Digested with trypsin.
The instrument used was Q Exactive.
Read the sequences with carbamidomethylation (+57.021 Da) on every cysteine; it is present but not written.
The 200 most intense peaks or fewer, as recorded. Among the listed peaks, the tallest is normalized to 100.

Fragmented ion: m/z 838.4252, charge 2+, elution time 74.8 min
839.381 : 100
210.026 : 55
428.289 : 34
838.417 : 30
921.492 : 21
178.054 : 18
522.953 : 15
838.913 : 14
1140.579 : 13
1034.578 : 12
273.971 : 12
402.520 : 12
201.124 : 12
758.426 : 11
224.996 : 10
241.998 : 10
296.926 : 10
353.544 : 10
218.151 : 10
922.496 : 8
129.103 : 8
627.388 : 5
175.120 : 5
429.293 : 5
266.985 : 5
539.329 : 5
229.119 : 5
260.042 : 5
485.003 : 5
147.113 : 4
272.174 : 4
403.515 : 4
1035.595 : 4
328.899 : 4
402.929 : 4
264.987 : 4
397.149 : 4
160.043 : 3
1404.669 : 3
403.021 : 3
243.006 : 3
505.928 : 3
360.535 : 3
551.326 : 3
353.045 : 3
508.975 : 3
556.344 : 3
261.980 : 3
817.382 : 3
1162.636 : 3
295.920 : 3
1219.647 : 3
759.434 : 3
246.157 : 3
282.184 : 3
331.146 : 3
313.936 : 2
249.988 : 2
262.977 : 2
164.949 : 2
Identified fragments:
m/z 428.29: y4
m/z 921.49: y8
m/z 1034.58: y9
m/z 201.12: a2
m/z 758.43: y7
m/z 218.15: y2
m/z 922.50: y8 M+1
m/z 129.10: y1-H2O
m/z 627.39: y6
m/z 429.29: y4 M+1
m/z 539.33: y5-NH3
m/z 229.12: b2
m/z 147.11: y1
m/z 556.34: y5
m/z 1162.64: y10
m/z 1219.65: y11
m/z 759.43: y7 M+1
m/z 282.18: internal-PLA
m/z 331.15: internal-MAQ
Peptide call: VEGGNGQLYMAQPLAK (0.99)
Molecular formula: C73H118N20O23S
Calculated mass: 1674.8399 Da
Precursor error: -2.4 ppm
Matched intensity: 28%
Bonds covered: 11 of 15
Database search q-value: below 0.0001
Residues whose order the peaks leave open: V1-E2, G3-N5, P13-L14